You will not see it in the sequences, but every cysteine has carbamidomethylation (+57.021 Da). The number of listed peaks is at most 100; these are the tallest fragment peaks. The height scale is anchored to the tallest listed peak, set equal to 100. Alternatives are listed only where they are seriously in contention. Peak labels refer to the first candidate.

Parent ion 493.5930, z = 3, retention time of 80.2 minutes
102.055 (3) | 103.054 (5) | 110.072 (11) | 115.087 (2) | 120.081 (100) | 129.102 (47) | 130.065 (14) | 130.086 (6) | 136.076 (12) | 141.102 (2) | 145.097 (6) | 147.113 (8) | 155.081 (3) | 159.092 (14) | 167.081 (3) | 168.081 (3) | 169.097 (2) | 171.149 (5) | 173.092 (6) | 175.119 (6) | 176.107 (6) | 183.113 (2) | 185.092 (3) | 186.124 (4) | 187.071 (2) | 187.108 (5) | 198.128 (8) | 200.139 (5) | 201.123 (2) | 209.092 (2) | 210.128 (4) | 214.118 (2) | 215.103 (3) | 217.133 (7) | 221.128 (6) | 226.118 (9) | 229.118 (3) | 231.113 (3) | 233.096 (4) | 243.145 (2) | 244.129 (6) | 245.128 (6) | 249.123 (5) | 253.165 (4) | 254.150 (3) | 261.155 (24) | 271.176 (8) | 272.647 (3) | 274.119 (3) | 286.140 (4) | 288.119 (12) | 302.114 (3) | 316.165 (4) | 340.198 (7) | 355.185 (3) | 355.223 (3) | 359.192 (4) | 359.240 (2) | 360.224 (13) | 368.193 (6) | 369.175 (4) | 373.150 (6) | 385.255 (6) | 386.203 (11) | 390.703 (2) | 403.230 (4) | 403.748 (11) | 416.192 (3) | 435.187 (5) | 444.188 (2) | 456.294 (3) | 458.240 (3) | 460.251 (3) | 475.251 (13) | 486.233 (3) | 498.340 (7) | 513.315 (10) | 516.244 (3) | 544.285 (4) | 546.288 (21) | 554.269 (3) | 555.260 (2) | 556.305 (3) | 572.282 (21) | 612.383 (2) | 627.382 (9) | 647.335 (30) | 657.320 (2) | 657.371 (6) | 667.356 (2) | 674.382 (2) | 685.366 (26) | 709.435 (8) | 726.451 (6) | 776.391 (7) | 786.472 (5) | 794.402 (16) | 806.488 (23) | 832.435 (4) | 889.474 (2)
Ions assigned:
ion	m/z
y1+	147.113
y2+	261.155
y3+	360.224
y4+	475.251
y5+	546.288
y6+	647.335
y7+	794.402
b2+	200.139
b3+	271.176
b4+	386.203
b5+	572.282
b6+	685.366
b7+	832.435
y1-H2O+	129.102
y1-NH3+	130.086
y2-H2O+	243.145
y2-NH3+	244.129
y7-H2O+	776.391
y8-H2O+	889.474
b2-NH3+	183.113
b3-H2O+	253.165
b3-NH3+	254.150
b4-H2O+	368.193
b4-NH3+	369.175
b4-NH3++	185.092
b5-H2O+	554.269
b5-NH3+	555.260
b6-H2O+	667.356
b8-H2O++	458.240
a5+	544.285
a6+	657.371
internal TA-CO	145.097
internal TA-H2O	155.081
internal TA	173.092
internal VN-CO	186.124
internal AD	187.071
internal DV-CO	187.108
internal VN	214.118
internal DV	215.103
internal FT-CO	221.128
internal FT-H2O	231.113
internal FT	249.123
internal DW-CO	274.119
internal ADV	286.140
internal TAD	288.119
internal DW	302.114
internal ADW	373.150
internal FTAD	435.187
internal AADW	444.188
internal ADWL	486.233
immonium F	120.081
immonium W	159.092
Candidates:
#1 KAADWLFTADVNK, 99%
Formula: C68H103N17O20
Calculated mass: 1477.7565 Da
Precursor error: +0.4 ppm
Explained intensity: 67%
Protein match: Sarcosine dehydrogenase, mitochondrial (sardh, A0A8C4NZ72)
Protein positions: 585-597
Protein's organism: Dicentrarchus labrax
Precursor neutral mass: 1477.757 Da
Order not fixed by the main ion series: K1-A2

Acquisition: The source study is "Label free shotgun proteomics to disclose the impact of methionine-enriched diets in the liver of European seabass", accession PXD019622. Taxon: Dicentrarchus labrax. Sample details: material: liver; time: 85 days of feeding. Proteolytic enzyme: trypsin. Data were collected on Q Exactive.